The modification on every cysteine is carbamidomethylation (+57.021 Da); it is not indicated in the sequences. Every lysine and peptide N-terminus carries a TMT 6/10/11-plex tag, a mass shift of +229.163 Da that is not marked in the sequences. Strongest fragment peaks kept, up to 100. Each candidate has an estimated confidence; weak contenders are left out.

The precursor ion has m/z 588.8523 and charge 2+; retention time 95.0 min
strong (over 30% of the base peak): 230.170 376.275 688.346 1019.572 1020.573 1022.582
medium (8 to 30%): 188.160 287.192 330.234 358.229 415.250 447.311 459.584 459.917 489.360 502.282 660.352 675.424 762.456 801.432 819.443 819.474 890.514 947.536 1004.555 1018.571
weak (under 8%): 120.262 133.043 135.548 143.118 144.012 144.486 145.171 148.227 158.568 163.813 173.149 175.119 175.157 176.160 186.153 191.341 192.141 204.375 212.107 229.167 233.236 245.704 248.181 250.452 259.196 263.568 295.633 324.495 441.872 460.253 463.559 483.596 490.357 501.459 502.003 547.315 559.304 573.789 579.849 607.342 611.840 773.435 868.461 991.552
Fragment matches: 376.275: y1; 489.360: y2; 675.424: y4; 762.456: y5; 819.474: y6; 890.514: y7; 287.192: b1; 358.229: b2; 415.250: b3; 502.282: b4; 559.304: b5; 688.346: b6; 801.432: b7; 259.196: a1; 330.234: a2; 660.352: a6; 773.435: a7; 579.849: p-18^2; 230.170: tag ion
Rank 1: GAGSGELK, 99%
Modifications: only the fixed ones | Molecular formula: C45[13C]8H91N11[15N]2O16 | Monoisotopic mass: 1175.6916 Da | Precursor error: -1.3 ppm | Explained intensity: 47% | Bond coverage: 7 of 7 | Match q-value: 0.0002 | Measured neutral mass: 1175.690 Da

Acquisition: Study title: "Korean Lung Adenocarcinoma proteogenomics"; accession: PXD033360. Species of origin: Homo sapiens. Sample conditions: material: lung tissue; clinical group: never-smoker lung adenocarcinoma without EGFR or ALK alteration; extract: tryptic peptides, high-pH reversed-phase fraction, global proteome; fraction: 13. The peptides come from proteins digested with trypsin. Note that the data were acquired on Q Exactive with HCD fragmentation.